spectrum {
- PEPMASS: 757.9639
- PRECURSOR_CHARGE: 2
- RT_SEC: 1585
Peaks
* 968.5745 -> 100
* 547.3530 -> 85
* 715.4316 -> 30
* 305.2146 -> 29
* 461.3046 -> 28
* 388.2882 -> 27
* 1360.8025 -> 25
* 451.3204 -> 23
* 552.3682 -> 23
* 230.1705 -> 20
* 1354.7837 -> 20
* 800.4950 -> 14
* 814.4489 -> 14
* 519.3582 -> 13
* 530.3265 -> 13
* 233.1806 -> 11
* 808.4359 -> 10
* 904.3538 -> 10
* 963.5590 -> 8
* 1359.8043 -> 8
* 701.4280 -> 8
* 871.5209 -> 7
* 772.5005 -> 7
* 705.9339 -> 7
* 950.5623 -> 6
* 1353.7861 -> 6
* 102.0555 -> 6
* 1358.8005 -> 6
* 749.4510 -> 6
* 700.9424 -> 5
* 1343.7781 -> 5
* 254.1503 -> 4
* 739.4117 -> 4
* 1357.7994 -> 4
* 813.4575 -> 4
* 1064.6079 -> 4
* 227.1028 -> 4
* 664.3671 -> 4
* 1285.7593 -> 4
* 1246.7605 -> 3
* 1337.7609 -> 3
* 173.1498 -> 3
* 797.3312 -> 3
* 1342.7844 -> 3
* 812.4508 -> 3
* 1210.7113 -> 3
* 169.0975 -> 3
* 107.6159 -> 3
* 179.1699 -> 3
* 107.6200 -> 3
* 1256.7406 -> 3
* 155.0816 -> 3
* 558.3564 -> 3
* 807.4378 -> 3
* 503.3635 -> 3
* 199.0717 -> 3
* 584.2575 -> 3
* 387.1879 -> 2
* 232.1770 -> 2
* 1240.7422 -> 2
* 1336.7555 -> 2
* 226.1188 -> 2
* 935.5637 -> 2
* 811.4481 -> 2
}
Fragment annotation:
y1+ 451.3204
y2+ 552.3682
y3+ 715.4316
y5+ 871.5209
y6+ 968.5745
y7++ 700.9424
b2+ 547.3530
b4+ 701.4280
b5+ 800.4950
b6+ 963.5590
b7+ 1064.6079
y6-H2O+ 950.5623
b2-NH3+ 530.3265
a2+ 519.3582
a5+ 772.5005
a6+ 935.5637
prec-NH3++ 749.4510
internal PG 155.0816
internal PGV 254.1503
intact tag 305.2146
Peptide call: NK[TMTpro]PGVYTK[TMTpro]
Estimated probability: 0.99
Modifications: a TMTpro tag on K2 and a TMTpro tag on K8
Theoretical neutral mass: 1513.9114 Da
Mass error: +1.2 ppm
Share of listed intensity explained: 57%
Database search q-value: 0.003

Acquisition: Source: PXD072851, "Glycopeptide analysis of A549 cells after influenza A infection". Host proteins cross-linked to influenza A haemagglutinin were knocked down by siRNA in A549 cells, and the effect on the host proteome and on haemagglutinin glycosylation after infection was measured. Full proteome and glycopeptide-enriched samples were TMT-labelled, pooled and pre-fractionated before LC-MS/MS; these runs are full-proteome fractions of one TMT set. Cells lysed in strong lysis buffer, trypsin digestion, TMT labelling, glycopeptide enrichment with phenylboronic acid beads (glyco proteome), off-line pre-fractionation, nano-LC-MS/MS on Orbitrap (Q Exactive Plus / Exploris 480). Experimental condition: organism: Homo sapiens; influenza A virus; strain: A549; material: cells; fraction: F14. Protease for the digest: trypsin. Fragmented by HCD.